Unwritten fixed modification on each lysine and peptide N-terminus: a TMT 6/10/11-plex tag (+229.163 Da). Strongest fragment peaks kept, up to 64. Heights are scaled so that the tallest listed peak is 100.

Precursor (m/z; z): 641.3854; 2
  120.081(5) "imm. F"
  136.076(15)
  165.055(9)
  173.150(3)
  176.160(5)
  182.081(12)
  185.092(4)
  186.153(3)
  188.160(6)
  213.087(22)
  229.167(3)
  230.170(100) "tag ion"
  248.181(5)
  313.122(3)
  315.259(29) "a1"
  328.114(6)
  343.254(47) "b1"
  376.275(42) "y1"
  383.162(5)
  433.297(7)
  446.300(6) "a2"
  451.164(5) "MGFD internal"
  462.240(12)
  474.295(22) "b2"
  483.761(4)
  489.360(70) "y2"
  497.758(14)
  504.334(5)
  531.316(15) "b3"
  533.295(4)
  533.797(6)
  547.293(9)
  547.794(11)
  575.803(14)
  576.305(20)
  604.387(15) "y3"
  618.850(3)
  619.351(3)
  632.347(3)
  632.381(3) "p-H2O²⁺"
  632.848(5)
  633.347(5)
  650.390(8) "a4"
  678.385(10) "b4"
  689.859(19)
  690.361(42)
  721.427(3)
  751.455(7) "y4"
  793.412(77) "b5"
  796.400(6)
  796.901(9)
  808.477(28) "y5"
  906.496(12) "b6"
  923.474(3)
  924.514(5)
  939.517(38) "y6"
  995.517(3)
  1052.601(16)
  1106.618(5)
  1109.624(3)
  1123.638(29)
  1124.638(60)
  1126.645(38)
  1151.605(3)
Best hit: LMGFDIK (prob. 99%)
Modifications: only the fixed ones
Monoisotopic mass: 1280.7568 Da
Error: -0.5 ppm
Intensity explained: 53%
Backbone bonds with an ion: 6 of 6
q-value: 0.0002
Order not shown by the fragments: none

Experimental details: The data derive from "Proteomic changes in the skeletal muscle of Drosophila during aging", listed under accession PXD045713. Sampled organism(s): Drosophila melanogaster. Conditions of this sample: run type: fraction series; strain: w1118; material: thorax (skeletal muscle), male; mixed conditions: age 1 week and 8 weeks; fraction: 12. The digestion used trypsin. Measured on Orbitrap Fusion (HCD).